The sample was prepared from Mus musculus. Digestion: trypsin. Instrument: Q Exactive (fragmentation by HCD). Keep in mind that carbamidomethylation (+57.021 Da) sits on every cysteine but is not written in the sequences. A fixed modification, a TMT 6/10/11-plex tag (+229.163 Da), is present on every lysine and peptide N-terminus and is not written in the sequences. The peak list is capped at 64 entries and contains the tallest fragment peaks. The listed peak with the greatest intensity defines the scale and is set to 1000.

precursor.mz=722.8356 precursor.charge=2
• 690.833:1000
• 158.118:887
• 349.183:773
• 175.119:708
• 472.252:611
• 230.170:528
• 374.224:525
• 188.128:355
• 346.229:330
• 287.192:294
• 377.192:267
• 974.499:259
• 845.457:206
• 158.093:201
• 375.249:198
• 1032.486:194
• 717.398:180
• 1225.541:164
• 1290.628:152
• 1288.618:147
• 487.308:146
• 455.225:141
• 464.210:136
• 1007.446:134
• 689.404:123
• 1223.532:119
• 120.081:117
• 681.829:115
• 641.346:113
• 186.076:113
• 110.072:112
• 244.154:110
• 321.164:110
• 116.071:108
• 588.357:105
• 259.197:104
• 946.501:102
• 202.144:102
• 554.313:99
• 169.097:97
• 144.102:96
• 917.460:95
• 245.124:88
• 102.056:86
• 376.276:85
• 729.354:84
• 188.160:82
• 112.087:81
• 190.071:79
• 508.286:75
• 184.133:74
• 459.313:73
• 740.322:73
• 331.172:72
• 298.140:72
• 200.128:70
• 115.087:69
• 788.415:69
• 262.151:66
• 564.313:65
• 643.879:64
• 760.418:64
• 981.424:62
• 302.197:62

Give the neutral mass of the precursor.
Computed: 1443.657 Da. Method: (m/z − 1.00728) × 2.

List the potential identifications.
GSPM(+15.99)SFEDSSR
Match confidence: firm, 99%

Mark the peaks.
* 175.12 = y1
* 262.15 = y2
* 349.18 = y3
* 464.21 = y4
* 740.32 = y6
* 287.19 = b1
* 374.22 = b2
* 158.09 = y1-NH3
* 245.12 = y2-NH3
* 331.17 = y3-H2O
* 1007.45 = y9-CH4SO
* 554.31 = b4-CH4SO
* 641.35 = b5-CH4SO
* 788.42 = b6-CH4SO
* 917.46 = b7-CH4SO
* 1032.49 = b8-CH4SO
* 259.20 = a1
* 346.23 = a2
* 690.83 = precursor-CH4SO++
* 102.06 = imm E
* 112.09 = imm R-NH3
* 120.08 = imm F
* 230.17 = tag ion
Apparently also in the isolation window: GSLTEQEPAER, charge 2, m/z 723.38; its peaks: y4 472.25, b3 487.31, b4 588.36, b5 717.40, y6 729.35, b6 845.46, b7 974.50